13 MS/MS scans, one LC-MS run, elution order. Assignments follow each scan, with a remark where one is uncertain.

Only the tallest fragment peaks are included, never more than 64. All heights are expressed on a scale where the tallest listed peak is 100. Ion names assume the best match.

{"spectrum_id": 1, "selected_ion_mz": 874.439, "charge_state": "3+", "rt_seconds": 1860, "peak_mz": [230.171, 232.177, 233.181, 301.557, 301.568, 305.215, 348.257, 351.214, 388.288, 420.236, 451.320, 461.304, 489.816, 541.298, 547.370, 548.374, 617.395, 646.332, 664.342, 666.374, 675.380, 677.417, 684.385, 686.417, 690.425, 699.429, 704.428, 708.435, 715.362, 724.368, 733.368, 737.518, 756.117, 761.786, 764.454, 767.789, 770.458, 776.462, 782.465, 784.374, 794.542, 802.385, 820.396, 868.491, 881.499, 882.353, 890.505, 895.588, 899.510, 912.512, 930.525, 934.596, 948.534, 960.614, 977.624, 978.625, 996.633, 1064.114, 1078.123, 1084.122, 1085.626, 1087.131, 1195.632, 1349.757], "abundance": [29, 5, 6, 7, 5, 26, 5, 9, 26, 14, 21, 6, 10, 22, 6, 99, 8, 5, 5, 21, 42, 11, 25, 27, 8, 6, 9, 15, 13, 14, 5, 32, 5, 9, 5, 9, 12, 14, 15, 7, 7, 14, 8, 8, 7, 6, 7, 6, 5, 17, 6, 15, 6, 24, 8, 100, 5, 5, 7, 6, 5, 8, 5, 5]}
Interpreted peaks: y1 +K(tmtpro) 451.32 | y2 +P 548.37 | b1 +(tmtpro)-K(tmtpro) 737.52 | b2 +G 794.54 | b3 +T 895.59 | y3-H3PO4 617.40 | y4-H3PO4 704.43 | y6-H3PO4 930.53 | y10-H3PO4++ 724.37 | b4-H3PO4 978.63 | b4-H3PO4++ 489.82 | internal-PPR 351.21 | intact tag 305.22
Proposed sequence: (tmtpro)-K(tmtpro)GTT(ph)PPRS(ph)PESS(ph)PK(tmtpro) - 90%
Molecular formula: C86[13C]21H183N22[15N]6O40P3; Calculated monoisotopic mass: 2620.2886 Da; Share of listed intensity explained: 38%; Measured neutral mass: 2620.295 Da

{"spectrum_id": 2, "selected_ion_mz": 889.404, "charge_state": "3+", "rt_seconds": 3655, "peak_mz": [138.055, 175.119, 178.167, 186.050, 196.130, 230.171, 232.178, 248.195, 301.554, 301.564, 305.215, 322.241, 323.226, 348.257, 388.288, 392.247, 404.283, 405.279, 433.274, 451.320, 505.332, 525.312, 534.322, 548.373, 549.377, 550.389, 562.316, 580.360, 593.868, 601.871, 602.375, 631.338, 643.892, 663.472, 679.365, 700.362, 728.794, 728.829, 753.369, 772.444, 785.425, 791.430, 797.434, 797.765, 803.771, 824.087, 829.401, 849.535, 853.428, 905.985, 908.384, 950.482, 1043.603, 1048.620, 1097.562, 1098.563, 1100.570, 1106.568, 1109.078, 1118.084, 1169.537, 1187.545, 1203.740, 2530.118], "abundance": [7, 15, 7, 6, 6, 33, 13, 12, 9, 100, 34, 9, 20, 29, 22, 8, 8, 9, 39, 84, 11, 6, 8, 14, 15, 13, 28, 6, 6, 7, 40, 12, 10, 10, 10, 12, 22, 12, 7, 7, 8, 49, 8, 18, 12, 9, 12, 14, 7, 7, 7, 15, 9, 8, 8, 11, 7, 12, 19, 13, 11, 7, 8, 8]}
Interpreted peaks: y1 +K(tmtpro) 451.32 | y2 +V 550.39 | y3 +L 663.47 | y5 +GE 849.54 | y8 +PTR 1203.74 | y8++ 602.38 | b1 +(tmtpro)-Q 433.27 | b2 +E 562.32 | y9-H3PO4++ 643.89 | y11-H3PO4++ 772.44 | b3-H3PO4 631.34 | a1 405.28 | a2 534.32 | intact tag 305.22
Proposed sequence: (tmtpro)-QES(ph)S(ph)EQET(ph)PTRGELVK(tmtpro) - 98%
Molecular formula: C90[13C]14H177N24[15N]4O46P3; Calculated monoisotopic mass: 2665.1936 Da; Share of listed intensity explained: 31%; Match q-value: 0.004; Measured neutral mass: 2665.190 Da

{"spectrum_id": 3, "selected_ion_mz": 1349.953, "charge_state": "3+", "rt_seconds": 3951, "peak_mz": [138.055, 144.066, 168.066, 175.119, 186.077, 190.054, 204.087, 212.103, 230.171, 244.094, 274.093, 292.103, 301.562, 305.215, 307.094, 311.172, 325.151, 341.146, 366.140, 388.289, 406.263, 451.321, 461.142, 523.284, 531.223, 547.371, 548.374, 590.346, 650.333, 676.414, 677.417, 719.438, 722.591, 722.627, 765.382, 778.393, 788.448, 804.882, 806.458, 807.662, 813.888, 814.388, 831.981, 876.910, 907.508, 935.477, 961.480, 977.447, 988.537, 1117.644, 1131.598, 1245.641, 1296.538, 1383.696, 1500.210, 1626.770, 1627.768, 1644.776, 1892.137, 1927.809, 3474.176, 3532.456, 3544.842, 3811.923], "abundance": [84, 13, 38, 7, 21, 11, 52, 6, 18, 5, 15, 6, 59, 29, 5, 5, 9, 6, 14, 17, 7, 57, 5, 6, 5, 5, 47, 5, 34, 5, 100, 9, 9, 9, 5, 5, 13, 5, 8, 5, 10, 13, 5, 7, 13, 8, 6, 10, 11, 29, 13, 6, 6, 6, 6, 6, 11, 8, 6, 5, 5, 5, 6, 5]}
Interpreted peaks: y1 +K(tmtpro) 451.32 | y3 +PE 677.42 | y4 +E 806.46 | y5 +T 907.51 | y7 +PL 1117.64 | b1 +(tmtpro)-T 406.26 | b3 +ED 650.33 | b5 +ER 935.48 | b10++ 765.38 | b11 +D 1644.78 | y4-H2O 788.45 | b7-H2O 1131.60 | b8-H2O 1245.64 | b9-NH3 1383.70 | b11-H2O 1626.77 | b11-NH3 1627.77 | b11-H2O++ 813.89 | b11-NH3++ 814.39 | internal-PVN 311.17 | internal-NEP 341.15 | intact tag 305.22
Proposed sequence: (tmtpro)-TEDERITNHEDGS(ph)PVNEPNETT(ph)PLTEPEK(tmtpro) at M+1 - 40% / (tmtpro)-TEDERIT(ph)NHEDGS(ph)PVNEPNETTPLTEPEK(tmtpro) at M+1 - 15% / (tmtpro)-TEDERITNHEDGS(ph)PVNEPNET(ph)TPLTEPEK(tmtpro) at M+1 - 10% / (tmtpro)-TEDERITNHEDGSPVNEPNET(ph)T(ph)PLTEPEK(tmtpro) at M+1 - 10%
The peaks do not settle the modification site.
Measured neutral mass: 4046.837 Da (M+1 peak)

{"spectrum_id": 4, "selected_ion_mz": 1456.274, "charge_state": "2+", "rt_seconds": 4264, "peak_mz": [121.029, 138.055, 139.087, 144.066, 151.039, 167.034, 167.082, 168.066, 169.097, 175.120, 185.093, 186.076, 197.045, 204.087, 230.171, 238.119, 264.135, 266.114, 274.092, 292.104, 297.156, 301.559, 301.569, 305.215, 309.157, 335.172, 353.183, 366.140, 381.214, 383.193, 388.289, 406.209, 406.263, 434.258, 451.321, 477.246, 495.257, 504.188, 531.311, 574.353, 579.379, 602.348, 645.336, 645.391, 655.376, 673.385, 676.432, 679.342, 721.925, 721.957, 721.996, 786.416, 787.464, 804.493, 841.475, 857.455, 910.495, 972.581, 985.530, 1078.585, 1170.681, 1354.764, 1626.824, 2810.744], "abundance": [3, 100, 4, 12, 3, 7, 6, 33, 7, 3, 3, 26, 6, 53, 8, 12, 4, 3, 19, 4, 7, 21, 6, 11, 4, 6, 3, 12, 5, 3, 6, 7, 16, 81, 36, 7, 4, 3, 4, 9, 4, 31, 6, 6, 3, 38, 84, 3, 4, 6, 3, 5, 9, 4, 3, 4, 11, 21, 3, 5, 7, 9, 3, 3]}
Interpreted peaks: y1 +K(tmtpro) 451.32 | y2 +Q 579.38 | y3 +P 676.43 | y4 +Q 804.49 | y6 +PA 972.58 | y8 +PT 1170.68 | y10 +PS 1354.76 | b1 +(tmtpro)-E 434.26 | b2 +P 531.31 | b3 +A 602.35 | b4 +A 673.39 | b6 +PA 841.48 | y4-NH3 787.46 | b4-H2O 655.38 | b7-H3PO4 910.50 | b9-H3PO4 1078.59 | a1 406.26 | a3 574.35 | a4 645.39 | internal-PS-H2O 167.08 | internal-PA 169.10 | internal-PS 185.09 | internal-PAQ 297.16 | internal-PAPS 353.18 | internal-PSPV 381.21 | internal-PSPT 383.19 | internal-PTPAQ 495.26 | internal-PAS(ph)PA 504.19 | intact tag 305.22
Proposed sequence: (tmtpro)-EPAAPAS(ph)PAPSPVPSPTPAQPQK(tmtpro) at M+1 - 85% / (tmtpro)-EPAAPASPAPS(ph)PVPSPTPAQPQK(tmtpro) at M+1 - 10%
The peaks do not settle the modification site.
Molecular formula: C115[13C]14H207N28[15N]4O41P; Calculated monoisotopic mass: 2909.5185 Da; Share of listed intensity explained: 51%; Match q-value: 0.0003; Measured neutral mass: 2910.533 Da (M+1 peak)

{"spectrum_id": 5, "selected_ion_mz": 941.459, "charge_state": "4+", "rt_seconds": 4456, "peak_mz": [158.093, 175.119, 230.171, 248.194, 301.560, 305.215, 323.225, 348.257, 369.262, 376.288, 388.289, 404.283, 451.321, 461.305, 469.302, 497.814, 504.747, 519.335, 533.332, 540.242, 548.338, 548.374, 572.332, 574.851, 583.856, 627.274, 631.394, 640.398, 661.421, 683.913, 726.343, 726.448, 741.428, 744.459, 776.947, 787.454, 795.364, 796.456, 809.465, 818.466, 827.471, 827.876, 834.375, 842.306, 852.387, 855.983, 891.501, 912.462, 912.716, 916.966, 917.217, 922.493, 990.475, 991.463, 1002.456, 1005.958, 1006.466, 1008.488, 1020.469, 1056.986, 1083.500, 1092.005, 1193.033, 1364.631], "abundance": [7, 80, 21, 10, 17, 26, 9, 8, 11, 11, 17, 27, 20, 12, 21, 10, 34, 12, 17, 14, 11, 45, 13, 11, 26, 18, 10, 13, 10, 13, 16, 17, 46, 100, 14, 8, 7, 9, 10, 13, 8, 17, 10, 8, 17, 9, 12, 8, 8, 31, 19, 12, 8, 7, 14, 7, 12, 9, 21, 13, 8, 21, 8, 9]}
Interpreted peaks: y1 +R 175.12 | y4 +SYD 540.24 | y5 +S 627.27 | y6 +V 726.34 | b1++ +(tmtpro)-K(tmtpro) 369.26 | b3++ +AE 469.30 | b4++ +G 497.81 | b5++ +A 533.33 | b6++ +T 583.86 | b7++ +L 640.40 | b8++ +S 683.91 | y1-NH3 158.09 | y7-H3PO4 795.36 | y8-H3PO4 852.39 | y9-H3PO4 1008.49 | y9-H3PO4++ 504.75 | y16-H3PO4++ 827.88 | y20-H3PO4++ 1005.96 | y22-H3PO4++ 1092.01 | b6-H2O++ 574.85 | b7-H2O++ 631.39 | b11-NH3++ 818.47 | intact tag 305.22 | y20-H3PO4++ isotope 1006.47
Proposed sequence: (tmtpro)-K(tmtpro)AEGATLSNATGAVESTSQAGDRGS(ph)VSSYDR at M+2 - 85%
Molecular formula: C139[13C]14H253N42[15N]4O61P; Calculated monoisotopic mass: 3759.8198 Da; Share of listed intensity explained: 40%; Measured neutral mass: 3761.807 Da (M+2 peak)

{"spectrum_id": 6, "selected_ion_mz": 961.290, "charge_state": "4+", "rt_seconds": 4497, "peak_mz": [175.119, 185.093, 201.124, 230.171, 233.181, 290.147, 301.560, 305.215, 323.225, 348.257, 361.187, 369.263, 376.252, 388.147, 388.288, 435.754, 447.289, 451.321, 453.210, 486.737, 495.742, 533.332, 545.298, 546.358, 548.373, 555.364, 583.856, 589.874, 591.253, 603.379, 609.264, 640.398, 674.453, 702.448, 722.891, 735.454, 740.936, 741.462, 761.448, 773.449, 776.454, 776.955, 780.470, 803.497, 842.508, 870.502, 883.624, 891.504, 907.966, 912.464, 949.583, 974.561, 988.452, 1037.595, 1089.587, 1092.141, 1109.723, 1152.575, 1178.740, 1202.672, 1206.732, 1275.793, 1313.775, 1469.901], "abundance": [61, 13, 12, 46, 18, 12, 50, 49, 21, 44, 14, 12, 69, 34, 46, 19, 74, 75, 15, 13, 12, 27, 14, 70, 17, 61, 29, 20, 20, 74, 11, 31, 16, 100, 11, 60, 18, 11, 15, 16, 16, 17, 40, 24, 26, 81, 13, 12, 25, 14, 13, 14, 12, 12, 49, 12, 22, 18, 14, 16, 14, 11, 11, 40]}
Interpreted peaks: y1 +K(tmtpro) 451.32 | y2 +K(tmtpro) 883.62 | y4 +PE 1109.72 | y4++ 555.36 | b1 +(tmtpro)-A 376.25 | b2 +A 447.29 | b3 +V 546.36 | b4 +G 603.38 | b5 +V 702.45 | b6 +T 803.50 | b8 +GN 974.56 | b9 +D 1089.59 | b10 +I 1202.67 | y5-H3PO4 1178.74 | y5-H3PO4++ 589.87 | y6-H3PO4 1275.79 | y8-H3PO4 1469.90 | y8-H3PO4++ 735.45 | b7-H2O 842.51 | a1 348.26 | a5 674.45 | internal-VT 201.12 | internal-TGND 388.15 | internal-PPNK(tmtpro) 741.46 | internal-PNK(tmtpro)E 773.45 | internal-PPNK(tmtpro)E 870.50 | intact tag 305.22
Proposed sequence: (tmtpro)-AAVGVTGNDITTPPNK(tmtpro)EPPPS(ph)PEK(tmtpro)K(tmtpro) at M+1 - 99%
Molecular formula: C143[13C]28H283N34[15N]8O53P; Calculated monoisotopic mass: 3840.1180 Da; Share of listed intensity explained: 59%; Measured neutral mass: 3841.131 Da (M+1 peak)

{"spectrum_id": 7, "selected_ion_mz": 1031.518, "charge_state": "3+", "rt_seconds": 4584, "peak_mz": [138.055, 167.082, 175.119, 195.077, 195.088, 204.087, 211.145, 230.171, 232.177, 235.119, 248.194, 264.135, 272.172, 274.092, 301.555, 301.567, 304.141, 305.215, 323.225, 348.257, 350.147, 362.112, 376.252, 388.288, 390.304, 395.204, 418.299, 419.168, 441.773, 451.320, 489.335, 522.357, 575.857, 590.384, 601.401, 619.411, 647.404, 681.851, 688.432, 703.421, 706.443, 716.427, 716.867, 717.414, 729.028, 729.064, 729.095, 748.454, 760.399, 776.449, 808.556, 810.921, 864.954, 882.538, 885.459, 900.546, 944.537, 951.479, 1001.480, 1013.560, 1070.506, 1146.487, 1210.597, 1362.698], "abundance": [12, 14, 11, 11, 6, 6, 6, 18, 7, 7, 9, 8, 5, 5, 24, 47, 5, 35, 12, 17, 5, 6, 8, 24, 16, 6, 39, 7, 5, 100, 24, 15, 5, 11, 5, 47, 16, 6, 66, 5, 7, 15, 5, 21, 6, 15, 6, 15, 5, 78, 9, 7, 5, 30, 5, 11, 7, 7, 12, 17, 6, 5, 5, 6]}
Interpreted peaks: y1 +K(tmtpro) 451.32 | y2 +A 522.36 | y3 +P 619.41 | y4 +S 706.44 | y6 +PP 900.55 | b1 +(tmtpro)-L 418.30 | b2 +A 489.34 | b3 +T 590.38 | b4 +G 647.40 | b5 +E 776.45 | b7 +PA 944.54 | y3-H2O 601.40 | y4-H2O 688.43 | y6-H2O 882.54 | y6-H2O++ 441.77 | b8-H3PO4 1013.56 | b11-H3PO4 1362.70 | b11-H3PO4++ 681.85 | a1 390.30 | a5 748.45 | internal-GH 195.09 | internal-LP 211.15 | internal-PH 235.12 | internal-PHD 350.15 | internal-SLGH 395.20 | intact tag 305.22
Proposed sequence: (tmtpro)-LATGEPAS(ph)PHDSLGHS(ph)GLPPSPAK(tmtpro) at M+1 - 40% / (tmtpro)-LATGEPAS(ph)PHDSLGHSGLPPS(ph)PAK(tmtpro) at M+1 - 35% / (tmtpro)-LATGEPAS(ph)PHDS(ph)LGHSGLPPSPAK(tmtpro) at M+1 - 20%
The peaks do not settle the modification site.
Measured neutral mass: 3091.532 Da (M+1 peak)

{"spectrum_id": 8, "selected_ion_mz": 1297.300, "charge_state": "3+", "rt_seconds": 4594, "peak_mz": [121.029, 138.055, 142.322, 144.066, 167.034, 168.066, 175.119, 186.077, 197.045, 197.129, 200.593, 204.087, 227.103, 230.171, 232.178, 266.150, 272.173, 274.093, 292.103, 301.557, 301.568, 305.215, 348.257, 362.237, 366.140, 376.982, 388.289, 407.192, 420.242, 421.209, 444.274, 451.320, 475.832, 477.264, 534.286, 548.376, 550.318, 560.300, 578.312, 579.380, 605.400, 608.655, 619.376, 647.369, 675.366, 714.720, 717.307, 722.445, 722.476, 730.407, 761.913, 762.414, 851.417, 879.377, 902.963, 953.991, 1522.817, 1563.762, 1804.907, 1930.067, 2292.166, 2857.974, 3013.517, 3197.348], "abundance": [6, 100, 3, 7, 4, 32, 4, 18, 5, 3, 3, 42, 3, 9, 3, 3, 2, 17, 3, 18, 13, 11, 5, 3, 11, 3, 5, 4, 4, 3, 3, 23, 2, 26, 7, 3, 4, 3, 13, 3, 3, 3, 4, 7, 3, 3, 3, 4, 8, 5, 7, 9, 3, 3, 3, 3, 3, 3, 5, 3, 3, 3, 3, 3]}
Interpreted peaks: y1 +K(tmtpro) 451.32 | y2 +Q 579.38 | y10 1522.82 | y10++ 761.91 | b1 +(tmtpro)-G 362.24 | b2 +D 477.26 | b3 +T 578.31 | b4 +P 675.37 | y13-NH3 1804.91 | y13-NH3++ 902.96 | b3-H2O 560.30 | a3 550.32 | a4 647.37 | intact tag 305.22 | y10++ isotope 762.41
Proposed sequence: (tmtpro)-GDTPPPET(ph)ITDTNLETPSDTERQDQSVQK(tmtpro) at M+2 - 30% / (tmtpro)-GDTPPPETITDTNLET(ph)PSDTERQDQSVQK(tmtpro) at M+2 - 25% / (tmtpro)-GDTPPPETIT(ph)DTNLETPSDTERQDQSVQK(tmtpro) at M+2 - 15% / (tmtpro)-GDTPPPETITDT(ph)NLETPSDTERQDQSVQK(tmtpro) at M+2 - 15%
The peaks do not settle the modification site.
Measured neutral mass: 3888.878 Da (M+2 peak)

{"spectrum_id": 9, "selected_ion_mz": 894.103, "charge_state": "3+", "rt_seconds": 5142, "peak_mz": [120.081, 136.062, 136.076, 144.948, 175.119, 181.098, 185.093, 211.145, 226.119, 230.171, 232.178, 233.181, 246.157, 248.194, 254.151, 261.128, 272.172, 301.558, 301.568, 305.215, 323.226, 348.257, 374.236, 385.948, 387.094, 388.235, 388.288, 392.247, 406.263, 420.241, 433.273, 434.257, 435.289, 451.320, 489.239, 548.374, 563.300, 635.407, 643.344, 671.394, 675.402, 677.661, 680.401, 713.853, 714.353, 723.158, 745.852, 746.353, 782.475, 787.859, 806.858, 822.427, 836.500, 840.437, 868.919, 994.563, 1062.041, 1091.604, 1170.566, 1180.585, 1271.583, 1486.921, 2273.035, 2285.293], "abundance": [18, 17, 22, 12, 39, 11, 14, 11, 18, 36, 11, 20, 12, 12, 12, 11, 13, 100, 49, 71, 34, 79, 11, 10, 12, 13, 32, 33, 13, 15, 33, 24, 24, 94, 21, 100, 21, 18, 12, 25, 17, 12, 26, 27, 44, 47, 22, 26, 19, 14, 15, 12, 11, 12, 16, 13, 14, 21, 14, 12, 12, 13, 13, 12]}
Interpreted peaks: y1 +K[+304.2071] 451.32 | y2 +P 548.37 | y3 +S 635.41 | y4 +F 782.48 | y6 +PD 994.56 | y7 +P 1091.60 | b1 +[+304.2071]-E 434.26 | b2 +E 563.30 | b5++ +C[+58.0055]PR 489.24 | b10-H3PO4++ 745.85 | a1 406.26 | immonium F 120.08 | intact tag 305.22 | b10-H3PO4++ isotope 746.35
Proposed sequence: [+304.2071]-EEC[+58.0055]PRPM[+15.9949]SIS[+79.9663]PPDFSPK[+304.2071] at M+1 - 75% / [+304.2071]-EEC[+58.0055]PRPM[+15.9949]S[+79.9663]ISPPDFSPK[+304.2071] at M+1 - 15%
The peaks do not settle the modification site.
Measured neutral mass: 2679.287 Da (M+1 peak)

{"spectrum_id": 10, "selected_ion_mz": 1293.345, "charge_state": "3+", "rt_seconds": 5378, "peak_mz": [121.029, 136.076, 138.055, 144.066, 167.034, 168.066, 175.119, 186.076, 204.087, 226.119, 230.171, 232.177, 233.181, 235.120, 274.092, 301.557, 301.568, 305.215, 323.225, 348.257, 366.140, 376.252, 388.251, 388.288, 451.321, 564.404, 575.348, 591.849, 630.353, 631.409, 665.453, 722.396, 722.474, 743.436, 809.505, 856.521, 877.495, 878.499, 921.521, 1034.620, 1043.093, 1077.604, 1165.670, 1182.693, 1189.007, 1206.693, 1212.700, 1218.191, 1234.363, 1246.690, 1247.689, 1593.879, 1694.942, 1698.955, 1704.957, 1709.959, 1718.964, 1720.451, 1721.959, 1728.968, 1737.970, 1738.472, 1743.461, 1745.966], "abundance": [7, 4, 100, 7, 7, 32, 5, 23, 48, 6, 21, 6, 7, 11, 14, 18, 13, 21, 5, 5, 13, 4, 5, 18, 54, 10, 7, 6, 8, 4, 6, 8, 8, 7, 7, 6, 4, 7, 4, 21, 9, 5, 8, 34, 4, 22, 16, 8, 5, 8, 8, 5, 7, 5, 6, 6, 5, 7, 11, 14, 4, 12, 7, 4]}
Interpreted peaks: y1 +K(tmtpro) 451.32 | y2 +L 564.40 | y3 +T 665.45 | y4 +G 722.47 | y5 +S 809.51 | y7 +PQ 1034.62 | y14-NH3++ 921.52 | b3-CH4SO 630.35 | b4-CH4SO 743.44 | b5-CH4SO 856.52 | b8-H3PO4 1246.69 | intact tag 305.22 | b8-H3PO4 isotope 1247.69
Proposed sequence: (tmtpro)-M(ox)NQLLSRT(ph)PALS(ph)PQRPLTTQQPQSGTLK(tmtpro) at M+2 - 30% / (tmtpro)-M(ox)NQLLS(ph)RTPALS(ph)PQRPLTTQQPQSGTLK(tmtpro) at M+2 - 15% / (tmtpro)-M(ox)NQLLSRT(ph)PALSPQRPLTT(ph)QQPQSGTLK(tmtpro) at M+2 - 5% / (tmtpro)-M(ox)NQLLSRT(ph)PALSPQRPLT(ph)TQQPQSGTLK(tmtpro) at M+2 - 5%
The peaks do not settle the modification site.
Measured neutral mass: 3877.013 Da (M+2 peak)

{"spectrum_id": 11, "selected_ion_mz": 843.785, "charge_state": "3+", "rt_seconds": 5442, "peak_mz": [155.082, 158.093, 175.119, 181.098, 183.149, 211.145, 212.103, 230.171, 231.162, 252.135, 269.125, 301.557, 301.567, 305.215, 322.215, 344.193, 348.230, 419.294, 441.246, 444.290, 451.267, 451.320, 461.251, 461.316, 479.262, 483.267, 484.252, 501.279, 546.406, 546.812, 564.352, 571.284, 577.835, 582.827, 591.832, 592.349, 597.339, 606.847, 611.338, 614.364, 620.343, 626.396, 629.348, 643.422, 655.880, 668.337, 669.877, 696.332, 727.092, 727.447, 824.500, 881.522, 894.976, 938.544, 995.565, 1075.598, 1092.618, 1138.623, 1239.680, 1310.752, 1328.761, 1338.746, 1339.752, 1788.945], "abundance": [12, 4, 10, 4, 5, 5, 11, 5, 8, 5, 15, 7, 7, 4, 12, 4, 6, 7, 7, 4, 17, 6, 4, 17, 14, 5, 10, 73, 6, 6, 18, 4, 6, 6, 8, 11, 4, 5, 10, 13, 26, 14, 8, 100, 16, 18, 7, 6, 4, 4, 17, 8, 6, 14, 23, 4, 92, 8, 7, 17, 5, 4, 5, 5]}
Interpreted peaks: y1 +R 175.12 | y5 501.28 | y6 +L 614.36 | y7 +L 727.45 | y8 +P 824.50 | y9 +G 881.52 | y10 +G 938.54 | y11 +G 995.57 | y12 +P 1092.62 | y12++ 546.81 | b1 +(tmtpro)-R 461.32 | b1++ 231.16 | y1-NH3 158.09 | y5-H2O 483.27 | y5-NH3 484.25 | y6-NH3 597.34 | y12-NH3 1075.60 | b3-H3PO4 643.42 | b3-H3PO4++ 322.22 | b10-H3PO4++ 591.83 | b11-H3PO4 1239.68 | b11-H3PO4++ 620.34 | b12-H3PO4 1338.75 | b12-H3PO4++ 669.88 | a2 546.41 | internal-PG 155.08 | internal-PL-CO 183.15 | internal-PL 211.15 | internal-PGG 212.10 | internal-PPG 252.14 | internal-PGGG 269.13 | internal-PGGGPL 479.26 | intact tag 305.22 | b12-H3PO4 isotope 1339.75
Proposed sequence: (tmtpro)-RLS(ph)PPGGSGSGVPGGGPLLPTAGR at M+1 - 95%
Molecular formula: C100[13C]7H180N31[15N]2O35P; Calculated monoisotopic mass: 2527.3233 Da; Share of listed intensity explained: 70%; Measured neutral mass: 2528.333 Da (M+1 peak)

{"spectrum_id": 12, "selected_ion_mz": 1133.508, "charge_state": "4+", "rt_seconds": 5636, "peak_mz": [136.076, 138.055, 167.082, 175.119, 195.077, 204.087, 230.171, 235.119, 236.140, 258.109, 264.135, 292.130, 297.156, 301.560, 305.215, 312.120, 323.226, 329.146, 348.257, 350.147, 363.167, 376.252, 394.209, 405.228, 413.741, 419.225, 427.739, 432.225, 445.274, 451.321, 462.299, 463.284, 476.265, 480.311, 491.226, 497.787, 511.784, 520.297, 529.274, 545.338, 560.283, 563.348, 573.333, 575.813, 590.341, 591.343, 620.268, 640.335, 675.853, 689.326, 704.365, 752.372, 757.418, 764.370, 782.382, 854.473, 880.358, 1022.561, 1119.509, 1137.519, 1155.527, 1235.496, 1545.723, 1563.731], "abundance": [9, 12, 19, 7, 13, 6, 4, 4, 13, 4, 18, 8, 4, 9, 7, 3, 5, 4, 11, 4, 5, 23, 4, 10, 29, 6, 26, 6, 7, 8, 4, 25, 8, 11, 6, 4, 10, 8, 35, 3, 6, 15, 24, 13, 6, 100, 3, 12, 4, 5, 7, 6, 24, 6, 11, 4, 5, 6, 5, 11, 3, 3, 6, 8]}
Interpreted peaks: y1 +R 175.12 | y3 +QE 432.23 | y4 +P 529.27 | y7 +PSS(ph) 880.36 | y10 +PEE 1235.50 | b1 +(tmtpro)-A 376.25 | b2 +S 463.28 | b3 +Q 591.34 | y7-H3PO4 782.38 | y10-H3PO4 1137.52 | y14-H3PO4 1563.73 | b2-H2O 445.27 | b3-H2O 573.33 | b5-H3PO4 757.42 | b6-H3PO4 854.47 | b8-H3PO4 1022.56 | a1 348.26 | a3 563.35 | internal-HP 235.12 | internal-QE 258.11 | internal-AGY 292.13 | internal-PAQ 297.16 | internal-AQE 329.15 | internal-PDH 350.15 | internal-PPAQ 394.21 | immonium Y 136.08 | intact tag 305.22
Proposed sequence: (tmtpro)-ASQPS(ph)PPAQEAGYSTLAQSYTPDHPSELPEEPSS(ph)PQER at M+1 - 75% / (tmtpro)-ASQPS(ph)PPAQEAGYSTLAQSYTPDHPSELPEEPS(ph)SPQER at M+1 - 15%
The peaks do not settle the modification site.
Measured neutral mass: 4530.003 Da (M+1 peak)

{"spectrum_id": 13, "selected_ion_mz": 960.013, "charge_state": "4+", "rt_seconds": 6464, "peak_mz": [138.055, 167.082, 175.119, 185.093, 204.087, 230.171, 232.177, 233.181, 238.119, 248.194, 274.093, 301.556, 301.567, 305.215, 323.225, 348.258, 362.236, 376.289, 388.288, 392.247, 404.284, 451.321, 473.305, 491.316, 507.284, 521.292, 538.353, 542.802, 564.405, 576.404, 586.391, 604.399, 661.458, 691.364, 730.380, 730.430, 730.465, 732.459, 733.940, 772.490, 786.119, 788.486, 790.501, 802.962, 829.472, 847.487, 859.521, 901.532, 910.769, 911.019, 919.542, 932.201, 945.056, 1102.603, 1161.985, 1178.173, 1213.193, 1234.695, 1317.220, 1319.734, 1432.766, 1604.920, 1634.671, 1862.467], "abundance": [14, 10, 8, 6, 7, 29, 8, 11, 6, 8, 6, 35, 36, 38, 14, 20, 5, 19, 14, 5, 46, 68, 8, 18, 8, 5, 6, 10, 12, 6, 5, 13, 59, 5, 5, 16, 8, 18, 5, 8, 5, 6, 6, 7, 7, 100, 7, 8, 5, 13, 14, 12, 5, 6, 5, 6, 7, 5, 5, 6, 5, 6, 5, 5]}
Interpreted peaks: y1 +K(tmtpro) 451.32 | y2 +L 564.41 | y3 +P 661.46 | y4 +E 790.50 | y5 +E 919.54 | y7++ +K(tmtpro)D 733.94 | b1 +(tmtpro)-V 404.28 | b2 +S 491.32 | b3 +L 604.40 | b4 +Q 732.46 | b5 +D 847.49 | y4-H2O 772.49 | y5-H2O 901.53 | b2-H2O 473.31 | b3-H2O 586.39 | b5-H2O 829.47 | b13-H3PO4++ 945.06 | a1 376.29 | a3 576.40 | intact tag 305.22
Proposed sequence: (tmtpro)-VSLQDPS(ph)ALATSK(tmtpro)ESS(ph)K(tmtpro)DEEPLK(tmtpro) at M+1 - 40% / (tmtpro)-VSLQDPS(ph)ALATSK(tmtpro)ES(ph)SK(tmtpro)DEEPLK(tmtpro) at M+1 - 30% / (tmtpro)-VSLQDPS(ph)ALATS(ph)K(tmtpro)ESSK(tmtpro)DEEPLK(tmtpro) at M+1 - 10% / (tmtpro)-VSLQDPS(ph)ALAT(ph)SK(tmtpro)ESSK(tmtpro)DEEPLK(tmtpro) at M+1 - 5%
The peaks do not settle the modification site.
Measured neutral mass: 3836.023 Da (M+1 peak)

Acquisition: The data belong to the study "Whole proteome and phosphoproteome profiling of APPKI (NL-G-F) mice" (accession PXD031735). The sample was prepared from Mus musculus. Brains lysed, digested, labeled with 16 TMT tags and pooled; basic pH RP fractionation, 95% phosphopeptide enrichment and 5% whole proteome; nano-LC 2.5 h (proteome) or 4 h (phospho) gradient on Q Exactive HF. Experimental condition: material: brain. Protein digestion was performed with trypsin. MS/MS on Q Exactive HF, fragmentation by HCD.